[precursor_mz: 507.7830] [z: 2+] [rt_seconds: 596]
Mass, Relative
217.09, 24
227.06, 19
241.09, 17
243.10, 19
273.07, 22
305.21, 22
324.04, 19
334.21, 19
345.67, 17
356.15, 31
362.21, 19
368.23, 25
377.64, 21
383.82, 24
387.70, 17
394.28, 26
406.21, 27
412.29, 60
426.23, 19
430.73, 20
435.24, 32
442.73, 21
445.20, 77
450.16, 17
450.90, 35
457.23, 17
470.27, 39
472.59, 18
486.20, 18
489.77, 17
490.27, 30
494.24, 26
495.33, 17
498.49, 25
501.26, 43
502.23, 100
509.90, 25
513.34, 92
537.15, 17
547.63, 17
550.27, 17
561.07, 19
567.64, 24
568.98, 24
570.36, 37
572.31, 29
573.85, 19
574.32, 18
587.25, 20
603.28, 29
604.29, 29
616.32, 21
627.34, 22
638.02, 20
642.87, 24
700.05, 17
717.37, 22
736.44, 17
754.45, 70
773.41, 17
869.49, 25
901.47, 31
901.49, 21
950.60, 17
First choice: LGKLTGPSNQ (confident, 99%)
PTMs: none
Error: +0.9 ppm
Bonds covered: 6 of 9
Protein match: Secretogranin-2 (Scg2, Q03517)
Protein's organism: Mus musculus
Observed mass: 1013.551 Da
Residues whose order the peaks leave open: G2-L4, N9-Q10
Fragment ions:
334.21: b7++
394.28: b4-H2O
412.29: b4
426.23: b9-NH3++
442.73: y9-NH3++
445.20: y4
495.33: b5-H2O
502.23: y5
513.34: b5
570.36: b6
603.28: y6
736.44: b8-H2O
754.45: b8
901.47: y9

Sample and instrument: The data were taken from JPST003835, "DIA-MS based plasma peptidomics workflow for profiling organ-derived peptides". The sample was obtained from Mus musculus. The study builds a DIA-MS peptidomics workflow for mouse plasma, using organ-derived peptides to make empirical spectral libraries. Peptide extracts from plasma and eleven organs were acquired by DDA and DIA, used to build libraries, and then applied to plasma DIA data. Sample conditions: material: cerebellum; extract: endogenous peptide extract. No protease was added before measurement. For these measurements the instrument was timsTOF HT.